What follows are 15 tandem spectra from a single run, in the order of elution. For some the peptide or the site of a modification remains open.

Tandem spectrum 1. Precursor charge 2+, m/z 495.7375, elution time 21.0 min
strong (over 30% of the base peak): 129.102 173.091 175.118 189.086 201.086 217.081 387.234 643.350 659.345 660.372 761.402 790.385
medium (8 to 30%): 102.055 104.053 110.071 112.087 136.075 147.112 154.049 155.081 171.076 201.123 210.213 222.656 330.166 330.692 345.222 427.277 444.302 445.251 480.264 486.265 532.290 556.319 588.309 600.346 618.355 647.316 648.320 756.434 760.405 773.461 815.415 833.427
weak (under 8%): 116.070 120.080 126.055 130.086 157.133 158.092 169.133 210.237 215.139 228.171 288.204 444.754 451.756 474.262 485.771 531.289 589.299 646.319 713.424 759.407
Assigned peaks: 102.055 is immonium E, 104.053 is immonium M, 112.087 is immonium R-NH3, 158.092 is y1-NH3+, 173.091 is a2+, 175.118 is y1+, 201.086 is b2+, 288.204 is y2+, 345.222 is y3+, 474.262 is y4+, 588.309 is y5+, 659.345 is y6+, 790.385 is y7+
Potential peptides:
- AEMANEGIR, probability 0.99
Bond coverage: 7 of 8 | Observed mass: 989.460 Da

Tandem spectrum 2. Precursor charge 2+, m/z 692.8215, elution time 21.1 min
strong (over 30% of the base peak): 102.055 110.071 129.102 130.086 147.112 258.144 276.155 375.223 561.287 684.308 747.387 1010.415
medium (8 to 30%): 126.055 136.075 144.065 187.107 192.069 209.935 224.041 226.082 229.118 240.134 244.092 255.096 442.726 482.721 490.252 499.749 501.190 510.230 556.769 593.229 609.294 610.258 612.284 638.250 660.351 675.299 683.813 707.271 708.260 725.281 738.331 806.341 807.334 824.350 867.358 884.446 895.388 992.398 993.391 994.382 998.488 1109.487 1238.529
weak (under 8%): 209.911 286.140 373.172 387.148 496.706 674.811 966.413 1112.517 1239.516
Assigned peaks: 102.055 is immonium E, 110.071 is immonium H, 129.102 is y1-H2O+, 130.086 is y1-NH3+, 144.065 is b1+, 147.112 is y1+, 187.107 is internal SV, 226.082 is internal EN-H2O, 229.118 is internal VE, 244.092 is internal EN, 255.096 is b2-H2O+, 258.144 is y2-H2O+, 276.155 is y2+, 286.140 is internal VAD, 373.172 is internal SVAD, 375.223 is y3+, 387.148 is b3+, 442.726 is y8++, 490.252 is y4+, 496.706 is b9-H2O++, 499.749 is y9++, 501.190 is b4+, 556.769 is y10++, 561.287 is y5+, 610.258 is a5+, 612.284 is y11-H2O++, 638.250 is b5+, 660.351 is y6+, 683.813 is precursor-H2O++, 684.308 is precursor-NH3++, 707.271 is b6-H2O+, 708.260 is b6-NH3+, 725.281 is b6+, 747.387 is y7+, 806.341 is b7-H2O+, 807.334 is b7-NH3+, 824.350 is b7+, 884.446 is y8+, 895.388 is b8+, 992.398 is b9-H2O+, 993.391 is b9-NH3+, 998.488 is y9+, 1010.415 is b9+, 1109.487 is b10+, 1112.517 is y10+, 1238.529 is b11+
Potential peptides:
- [Acetyl]-TENNHSVADVEK, probability 0.99
Bond coverage: 11 of 11 | Observed mass: 1383.628 Da

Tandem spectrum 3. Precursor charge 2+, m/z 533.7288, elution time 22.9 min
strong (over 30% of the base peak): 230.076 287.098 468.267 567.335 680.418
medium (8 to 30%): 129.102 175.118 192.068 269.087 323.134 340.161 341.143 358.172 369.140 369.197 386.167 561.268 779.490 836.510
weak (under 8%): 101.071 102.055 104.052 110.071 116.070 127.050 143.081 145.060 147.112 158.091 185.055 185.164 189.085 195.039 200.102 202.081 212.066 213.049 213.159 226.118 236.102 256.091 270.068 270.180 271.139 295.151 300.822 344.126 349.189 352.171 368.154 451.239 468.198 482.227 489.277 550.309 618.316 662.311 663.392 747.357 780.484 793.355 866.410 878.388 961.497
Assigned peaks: 102.055 is immonium E, 104.052 is immonium M, 127.050 is b2-H2O+, 129.102 is y1-H2O+, 145.060 is b2+, 147.112 is y1+, 256.091 is b3-H2O+, 349.189 is y3+, 561.268 is y5+, 662.311 is y6+, 793.355 is y7+
Potential peptides:
- GSEMTPDMAK, probability 0.90
Bond coverage: 6 of 9 | Observed mass: 1065.443 Da
Looks chimeric with: DNGVIVVGHR (2+, m/z 533.29): 175.118 is y1+, 230.076 is b2+, 287.098 is b3+, 369.197 is y3+, 386.167 is b4+, 468.267 is y4+, 567.335 is y5+, 680.418 is y6+, 779.490 is y7+, 836.510 is y8+

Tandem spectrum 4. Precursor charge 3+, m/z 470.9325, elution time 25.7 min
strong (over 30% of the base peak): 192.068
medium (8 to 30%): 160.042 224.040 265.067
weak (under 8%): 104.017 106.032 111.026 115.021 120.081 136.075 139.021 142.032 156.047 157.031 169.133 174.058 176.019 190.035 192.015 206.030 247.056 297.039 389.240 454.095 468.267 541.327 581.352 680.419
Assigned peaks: 541.327 is y10++
Potential peptides:
- SGANPALSVSVRPR, probability 0.60
Observed mass: 1409.776 Da

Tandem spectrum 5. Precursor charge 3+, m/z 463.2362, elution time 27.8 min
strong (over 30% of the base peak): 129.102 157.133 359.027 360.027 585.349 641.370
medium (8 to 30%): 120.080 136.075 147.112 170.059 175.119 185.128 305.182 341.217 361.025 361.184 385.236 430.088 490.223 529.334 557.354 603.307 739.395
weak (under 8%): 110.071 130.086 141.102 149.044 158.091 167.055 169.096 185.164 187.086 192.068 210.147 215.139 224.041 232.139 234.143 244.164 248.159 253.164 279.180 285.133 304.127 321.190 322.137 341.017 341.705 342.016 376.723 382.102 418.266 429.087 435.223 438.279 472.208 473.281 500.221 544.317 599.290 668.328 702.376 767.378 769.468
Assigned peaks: 110.071 is immonium H, 120.080 is immonium F, 158.091 is y1-NH3+, 175.119 is y1+, 232.139 is y2+, 285.133 is b2+, 361.184 is y3+, 472.208 is y4-H2O+, 490.223 is y4+, 500.221 is b4+, 599.290 is b5+, 603.307 is y5+, 702.376 is y6+, 767.378 is b7-H2O+
Potential peptides:
- FHSQVSVLEEGR, probability 0.90
Bond coverage: 9 of 11 | Observed mass: 1386.687 Da

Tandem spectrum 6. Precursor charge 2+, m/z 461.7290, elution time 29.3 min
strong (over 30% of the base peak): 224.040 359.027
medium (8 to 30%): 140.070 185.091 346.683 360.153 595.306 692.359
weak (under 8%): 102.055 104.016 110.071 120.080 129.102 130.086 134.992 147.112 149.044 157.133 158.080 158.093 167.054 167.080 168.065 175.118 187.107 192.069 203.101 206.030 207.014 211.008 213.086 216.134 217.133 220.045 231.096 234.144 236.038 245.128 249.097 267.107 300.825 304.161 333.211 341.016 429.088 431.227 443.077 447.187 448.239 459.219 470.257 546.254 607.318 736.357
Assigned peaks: 102.055 is a1+, 120.080 is immonium F, 129.102 is y1-H2O+, 130.086 is y1-NH3+, 147.112 is y1+, 203.101 is a2+, 213.086 is b2-H2O+, 216.134 is y2-H2O+, 231.096 is b2+, 234.144 is y2+, 333.211 is y3+, 346.683 is y6++, 360.153 is internal PFD, 448.239 is y4+, 459.219 is internal PFDV, 546.254 is internal PFDVS, 595.306 is y5+, 692.359 is y6+
Potential peptides:
- ETPFDVSK, probability 0.99
Bond coverage: 6 of 7 | Observed mass: 921.443 Da

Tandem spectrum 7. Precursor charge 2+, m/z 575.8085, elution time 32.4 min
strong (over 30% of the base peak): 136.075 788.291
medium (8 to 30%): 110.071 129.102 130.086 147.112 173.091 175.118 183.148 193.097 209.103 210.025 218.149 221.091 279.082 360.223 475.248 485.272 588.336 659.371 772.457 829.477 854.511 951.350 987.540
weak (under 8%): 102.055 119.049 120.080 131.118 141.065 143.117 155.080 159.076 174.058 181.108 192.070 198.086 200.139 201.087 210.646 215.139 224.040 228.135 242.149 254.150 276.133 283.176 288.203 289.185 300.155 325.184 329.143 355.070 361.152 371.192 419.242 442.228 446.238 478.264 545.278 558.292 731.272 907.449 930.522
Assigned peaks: 129.102 is y1-H2O+, 130.086 is y1-NH3+, 136.075 is immonium Y, 141.065 is internal GT-H2O, 147.112 is y1+, 159.076 is internal GT, 193.097 is a2+, 200.139 is y2-H2O+, 218.149 is y2+, 221.091 is b2+, 242.149 is internal GLA, 289.185 is y3+, 300.155 is internal ALD, 329.143 is internal DAAA, 360.223 is y4+, 361.152 is b4-H2O+, 371.192 is internal ALDA, 475.248 is y5+, 485.272 is y11-H2O++, 588.336 is y6+, 659.371 is y7+, 772.457 is y8+, 829.477 is y9+, 930.522 is y10+, 987.540 is y11+
Potential peptides:
- YGTGLALDAAAK, probability 0.99
Bond coverage: 11 of 11 | Observed mass: 1149.602 Da

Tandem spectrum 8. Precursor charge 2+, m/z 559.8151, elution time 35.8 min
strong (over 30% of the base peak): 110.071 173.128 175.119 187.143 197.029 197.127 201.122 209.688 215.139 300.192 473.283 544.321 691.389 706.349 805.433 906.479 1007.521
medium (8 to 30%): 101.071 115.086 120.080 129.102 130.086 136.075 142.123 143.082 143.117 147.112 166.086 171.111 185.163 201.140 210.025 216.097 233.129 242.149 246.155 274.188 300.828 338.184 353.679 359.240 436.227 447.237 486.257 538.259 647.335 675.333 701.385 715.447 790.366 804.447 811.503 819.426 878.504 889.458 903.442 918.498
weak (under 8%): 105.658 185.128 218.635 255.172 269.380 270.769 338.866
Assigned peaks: 136.075 is immonium Y, 173.128 is a2+, 175.119 is y1+, 201.122 is b2+, 300.192 is b3+, 338.184 is y2+, 353.679 is y6++, 538.259 is y4+, 706.349 is y6+, 819.426 is y7+, 918.498 is y8+
Potential peptides:
- SIVIPAAEYR, probability 0.99
Bond coverage: 6 of 9 | Observed mass: 1117.616 Da
Looks chimeric with: ITTNFANLAR (2+, m/z 560.81): 215.139 is b2+, 246.155 is y2+, 359.240 is y3+, 473.283 is y4+, 544.321 is y5+, 691.389 is y6+, 805.433 is y7+, 906.479 is y8+, 1007.521 is y9+

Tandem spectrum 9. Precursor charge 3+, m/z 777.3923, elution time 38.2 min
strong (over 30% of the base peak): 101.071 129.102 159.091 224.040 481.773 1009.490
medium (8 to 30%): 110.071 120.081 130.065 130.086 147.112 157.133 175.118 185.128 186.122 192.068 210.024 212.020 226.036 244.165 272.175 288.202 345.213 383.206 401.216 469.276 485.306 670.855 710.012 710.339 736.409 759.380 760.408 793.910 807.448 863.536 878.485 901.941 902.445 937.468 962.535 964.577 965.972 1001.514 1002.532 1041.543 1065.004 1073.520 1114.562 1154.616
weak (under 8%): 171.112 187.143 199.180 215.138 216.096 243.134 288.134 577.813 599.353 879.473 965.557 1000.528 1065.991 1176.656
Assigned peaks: 101.071 is immonium Q, 110.071 is immonium H, 120.081 is immonium F, 157.133 is a2+, 175.118 is y1+, 185.128 is b2+, 216.096 is internal SGA, 288.202 is y2+, 481.773 is y7++, 793.910 is y12++, 901.941 is y14++, 902.445 is y14++ 13C, 937.468 is y15++, 962.535 is y7+, 965.972 is y16++, 1009.490 is y17++, 1065.004 is y18-NH3++, 1073.520 is y18++
Potential peptides:
- ALQSGASEC[+71.0371]HVVDLREEFIR, probability 0.90
Observed mass: 2329.155 Da
Looks chimeric with: ITWLYAAHNPQLK (2+, m/z 777.93): 147.112 is y1+, 215.138 is b2+, 401.216 is b3+, 485.306 is y4+, 599.353 is y5+, 736.409 is y6+, 807.448 is y7+, 878.485 is y8+, 1041.543 is y9+

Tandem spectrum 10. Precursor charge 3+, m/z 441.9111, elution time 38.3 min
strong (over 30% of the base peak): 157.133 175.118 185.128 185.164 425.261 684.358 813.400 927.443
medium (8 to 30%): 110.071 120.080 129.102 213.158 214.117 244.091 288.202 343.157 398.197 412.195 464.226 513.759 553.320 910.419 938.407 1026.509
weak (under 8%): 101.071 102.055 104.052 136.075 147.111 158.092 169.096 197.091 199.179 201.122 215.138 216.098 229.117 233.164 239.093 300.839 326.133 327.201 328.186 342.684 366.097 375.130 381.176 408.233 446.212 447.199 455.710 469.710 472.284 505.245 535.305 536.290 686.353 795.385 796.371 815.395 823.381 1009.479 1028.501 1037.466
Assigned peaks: 101.071 is immonium Q, 102.055 is immonium E, 104.052 is immonium M, 110.071 is immonium H, 157.133 is a2+, 158.092 is y1-NH3+, 175.118 is y1+, 185.128 is b2+, 185.164 is internal IV-CO, 213.158 is internal IV, 214.117 is internal VN, 216.098 is internal NE-CO, 244.091 is internal NE, 288.202 is y2+, 327.201 is internal IVN, 342.684 is y5++, 375.130 is internal NEM, 398.197 is y6-H2O++, 408.233 is y3-NH3+, 425.261 is y3+, 455.710 is y7-NH3++, 464.226 is y7++, 505.245 is y8-NH3++, 513.759 is y8++, 535.305 is y4-H2O+, 536.290 is y4-NH3+, 553.320 is y4+, 684.358 is y5+, 795.385 is y6-H2O+, 796.371 is y6-NH3+, 813.400 is y6+, 910.419 is y7-NH3+, 927.443 is y7+, 1009.479 is y8-NH3+, 1026.509 is y8+
Potential peptides:
- LAIVNEMQHLR, probability 0.99
Bond coverage: 9 of 10 | Observed mass: 1322.711 Da

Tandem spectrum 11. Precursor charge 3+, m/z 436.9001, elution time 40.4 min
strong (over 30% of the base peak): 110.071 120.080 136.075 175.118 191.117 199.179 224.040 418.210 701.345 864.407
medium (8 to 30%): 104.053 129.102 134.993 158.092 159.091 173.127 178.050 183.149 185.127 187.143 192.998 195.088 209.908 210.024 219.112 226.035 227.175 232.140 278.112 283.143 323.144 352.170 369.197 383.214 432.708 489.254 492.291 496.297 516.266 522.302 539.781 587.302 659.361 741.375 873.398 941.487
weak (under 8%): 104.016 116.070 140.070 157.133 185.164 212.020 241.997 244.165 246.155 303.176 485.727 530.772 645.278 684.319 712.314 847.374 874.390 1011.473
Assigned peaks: 110.071 is immonium H, 120.080 is immonium F, 136.075 is immonium Y, 157.133 is internal IA-CO, 158.092 is y1-NH3+, 175.118 is y1+, 185.127 is internal IA, 191.117 is internal AF-CO, 199.179 is a2+, 219.112 is internal AF, 227.175 is b2+, 232.140 is y2+, 278.112 is internal YN, 352.170 is y3-NH3+, 369.197 is y3+, 432.708 is y7++, 516.266 is y4+, 587.302 is y5+, 684.319 is y6-NH3+, 701.345 is y6+, 847.374 is y7-NH3+, 864.407 is y7+, 1011.473 is y8+
Potential peptides:
- IIAFYNAFHGR, probability 0.99
Bond coverage: 9 of 10 | Observed mass: 1307.678 Da
Looks chimeric with: GHQHANLDPLGLWQR (4+, m/z 436.23): 195.088 is b2+, 303.176 is y2+, 323.144 is b3+, 489.254 is y3+, 645.278 is b6+, 659.361 is y5+, 873.398 is b8+

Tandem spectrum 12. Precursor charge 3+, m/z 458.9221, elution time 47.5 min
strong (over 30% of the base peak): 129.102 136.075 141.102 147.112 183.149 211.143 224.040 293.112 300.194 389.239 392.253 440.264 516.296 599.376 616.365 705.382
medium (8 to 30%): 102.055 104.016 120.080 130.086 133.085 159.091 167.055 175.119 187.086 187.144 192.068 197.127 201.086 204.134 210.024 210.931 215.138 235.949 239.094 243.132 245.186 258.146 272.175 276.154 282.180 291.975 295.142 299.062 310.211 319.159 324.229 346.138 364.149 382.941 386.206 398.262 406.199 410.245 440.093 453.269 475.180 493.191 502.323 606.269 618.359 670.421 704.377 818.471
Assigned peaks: 102.055 is a1+, 129.102 is y1-H2O+, 130.086 is y1-NH3+, 136.075 is immonium Y, 147.112 is y1+, 201.086 is b2+, 258.146 is y2-H2O+, 276.154 is y2+, 282.180 is internal API, 300.194 is y5++, 324.229 is internal PIL, 346.138 is b3-H2O+, 364.149 is b3+, 389.239 is y3+, 406.199 is internal YEL, 453.269 is internal PILE, 475.180 is b4-H2O+, 493.191 is b4+, 502.323 is y4+, 599.376 is y5+, 606.269 is b5+
Potential peptides:
- EAYELVAPILEK, probability 0.99
Bond coverage: 9 of 11 | Observed mass: 1373.744 Da

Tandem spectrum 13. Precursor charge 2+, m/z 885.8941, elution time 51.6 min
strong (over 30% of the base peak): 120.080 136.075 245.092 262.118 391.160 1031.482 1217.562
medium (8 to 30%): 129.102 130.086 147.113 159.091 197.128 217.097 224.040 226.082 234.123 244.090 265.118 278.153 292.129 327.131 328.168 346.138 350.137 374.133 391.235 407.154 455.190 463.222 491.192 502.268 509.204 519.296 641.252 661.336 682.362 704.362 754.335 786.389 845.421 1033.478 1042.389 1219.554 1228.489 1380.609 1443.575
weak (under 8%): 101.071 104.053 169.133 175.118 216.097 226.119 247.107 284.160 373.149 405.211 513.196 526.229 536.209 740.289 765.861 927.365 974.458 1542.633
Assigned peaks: 101.071 is immonium Q, 104.053 is immonium M, 120.080 is immonium F, 129.102 is y1-H2O+, 130.086 is y1-NH3+, 136.075 is immonium Y, 147.113 is y1+, 159.091 is immonium W, 216.097 is internal NE-CO, 226.082 is internal NE-H2O, 234.123 is a2+, 244.090 is internal NE, 245.092 is b2-NH3+, 262.118 is b2+, 278.153 is y2+, 292.129 is internal YQ, 327.131 is internal YY, 373.149 is b3-H2O+, 374.133 is b3-NH3+, 391.160 is b3+, 391.235 is y3+, 405.211 is internal YQI, 407.154 is internal NEY, 455.190 is internal YYQ, 502.268 is y4-NH3+, 513.196 is internal GEYY, 519.296 is y4+, 536.209 is b4-H2O+, 682.362 is y5+, 845.421 is y6+, 974.458 is y7+, 1031.482 is y8+, 1217.562 is y9+, 1380.609 is y10+
Potential peptides:
- FNEYWGEYYQIMK, probability 0.99
Bond coverage: 11 of 12 | Observed mass: 1769.774 Da

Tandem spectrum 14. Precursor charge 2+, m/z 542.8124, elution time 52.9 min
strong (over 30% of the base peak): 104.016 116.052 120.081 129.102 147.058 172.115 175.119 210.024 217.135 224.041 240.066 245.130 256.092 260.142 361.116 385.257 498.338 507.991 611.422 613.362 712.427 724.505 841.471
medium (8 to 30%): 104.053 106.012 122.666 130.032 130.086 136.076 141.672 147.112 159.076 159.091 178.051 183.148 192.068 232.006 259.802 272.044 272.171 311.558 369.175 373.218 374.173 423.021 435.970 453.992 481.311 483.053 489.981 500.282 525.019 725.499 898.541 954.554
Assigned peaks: 159.076 is a2+, 175.119 is y1+, 361.116 is b3+, 481.311 is y4-NH3+, 498.338 is y4+, 611.422 is y5+, 724.505 is y6+
Potential peptides:
- DAC[+71.0371]LLPLLR, probability 0.90
Observed mass: 1083.610 Da

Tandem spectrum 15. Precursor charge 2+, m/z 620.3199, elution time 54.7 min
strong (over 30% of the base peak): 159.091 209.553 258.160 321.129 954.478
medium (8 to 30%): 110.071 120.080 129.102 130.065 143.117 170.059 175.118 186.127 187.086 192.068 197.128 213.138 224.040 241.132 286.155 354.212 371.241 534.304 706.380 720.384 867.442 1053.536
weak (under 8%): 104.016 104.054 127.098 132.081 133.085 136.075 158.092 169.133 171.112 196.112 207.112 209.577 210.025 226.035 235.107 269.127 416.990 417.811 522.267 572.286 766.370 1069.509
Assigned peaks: 120.080 is immonium F, 136.075 is immonium Y, 158.092 is y1-NH3+, 159.091 is immonium W, 169.133 is internal PV-CO, 175.118 is y1+, 197.128 is internal PV, 207.112 is internal SF-CO, 235.107 is internal SF, 258.160 is a2+, 286.155 is b2+, 354.212 is y3-NH3+, 371.241 is y3+, 534.304 is y4+, 720.384 is y5+, 867.442 is y6+, 954.478 is y7+, 1053.536 is y8+
Potential peptides:
- WVSFWYPVR, probability 0.99
Bond coverage: 7 of 8 | Observed mass: 1238.625 Da

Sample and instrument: Peptides were produced with trypsin as the protease. Note that the instrument was Q Exactive HF.